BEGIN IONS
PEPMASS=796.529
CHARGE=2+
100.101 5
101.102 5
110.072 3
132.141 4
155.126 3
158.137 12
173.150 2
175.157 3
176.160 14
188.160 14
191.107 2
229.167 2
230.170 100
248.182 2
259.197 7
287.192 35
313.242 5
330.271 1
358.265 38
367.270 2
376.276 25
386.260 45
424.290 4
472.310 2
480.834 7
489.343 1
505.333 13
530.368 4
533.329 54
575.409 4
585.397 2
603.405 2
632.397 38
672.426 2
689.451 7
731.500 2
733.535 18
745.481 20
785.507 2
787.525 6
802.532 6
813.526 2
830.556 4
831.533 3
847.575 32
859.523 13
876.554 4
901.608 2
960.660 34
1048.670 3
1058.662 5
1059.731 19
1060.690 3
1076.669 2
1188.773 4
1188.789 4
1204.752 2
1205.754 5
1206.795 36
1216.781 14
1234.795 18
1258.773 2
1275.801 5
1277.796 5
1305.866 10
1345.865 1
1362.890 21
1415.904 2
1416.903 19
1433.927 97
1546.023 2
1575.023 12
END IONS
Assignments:
mz,ion
376.276,y_1+ +K[+229.1629]
733.535,y_2+ +K[+229.1629]
847.575,y_3+ +N
960.660,y_4+ +L
480.834,y_4++
1059.731,y_5+ +V
530.368,y_5++
1206.795,y_6+ +F
1305.866,y_7+ +V
287.192,b_1+ +[+229.1629]-G
386.260,b_2+ +V
533.329,b_3+ +F
632.397,b_4+ +V
745.481,b_5+ +L
859.523,b_6+ +N
1216.781,b_7+ +K[+229.1629]
830.556,y_3-NH3+
259.197,a_1+
358.265,a_2+
505.333,a_3+
831.533,a_6+
1188.789,a_7+
787.525,prec-H2O++
472.310,internal-NK[+229.1629]
585.397,internal-LNK[+229.1629]
230.170,intact tag
Best candidate: [+229.1629]-GVFVLNK[+229.1629]K[+229.1629]
Conf.: secure
Other possibilities: nothing close
PTMs: a TMT 6/10/11-plex tag on the N-terminus, a TMT 6/10/11-plex tag on K7 and a TMT 6/10/11-plex tag on K8
Formula: C67[13C]12H133N14[15N]3O16
Calculated mass: 1591.0430 Da
Backbone bonds with an ion: 7 of 7
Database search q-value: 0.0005
Neutral mass: 1591.043 Da
Order not fixed by the main ion series: none

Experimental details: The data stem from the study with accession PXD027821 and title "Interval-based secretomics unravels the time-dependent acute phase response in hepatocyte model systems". Species: Homo sapiens. The study measures time-resolved protein secretion of the hepatocyte cell lines HepG2 and HepaRG after acute-phase stimulation with IL1b or IL6, using short serum-free collection windows over several days. It also tests ADAM and matrix metalloprotease inhibitors, such as TAPI-0, for their effect on cell surface shedding. Samples were multiplexed with TMT labels. Recorded for this sample: material: secretome (cell culture supernatant). The peptides come from proteins digested with trypsin. Data were collected on Q Exactive.